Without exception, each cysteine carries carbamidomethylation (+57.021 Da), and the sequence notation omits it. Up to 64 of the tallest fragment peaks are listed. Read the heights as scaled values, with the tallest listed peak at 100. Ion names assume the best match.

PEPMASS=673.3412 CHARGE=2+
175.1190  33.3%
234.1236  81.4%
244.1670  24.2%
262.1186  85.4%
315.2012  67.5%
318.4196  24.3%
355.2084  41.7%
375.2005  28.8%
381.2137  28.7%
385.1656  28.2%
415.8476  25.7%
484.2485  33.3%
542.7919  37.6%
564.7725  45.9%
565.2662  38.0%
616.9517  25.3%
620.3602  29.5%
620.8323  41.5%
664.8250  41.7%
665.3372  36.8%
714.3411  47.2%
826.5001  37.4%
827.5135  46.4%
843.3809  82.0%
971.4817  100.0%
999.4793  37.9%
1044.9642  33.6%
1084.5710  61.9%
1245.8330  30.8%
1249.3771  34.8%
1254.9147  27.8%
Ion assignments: 234.1236 [a2], 262.1186 [b2], 355.2084 [y3], 375.2005 [b3], 484.2485 [y4], 542.7919 [y9++], 564.7725 [b9++], 664.8250 [p-NH3++], 714.3411 [y6], 843.3809 [y7], 971.4817 [y8], 1084.5710 [y9]
Likeliest peptide: NFLKETEEHAK
P(correct): 99%
Mods: none
Molecular formula: C59H92N16O20
Calculated mass: 1344.6674 Da
Mass error: +0.3 ppm
Matched intensity: 51%
Bonds covered: 7 of 10
Organism: Aquifex aeolicus
Precursor neutral mass: 1344.668 Da

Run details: Source species: Aquifex aeolicus. Digested with trypsin. Fragmentation: HCD; instrument: Q Exactive.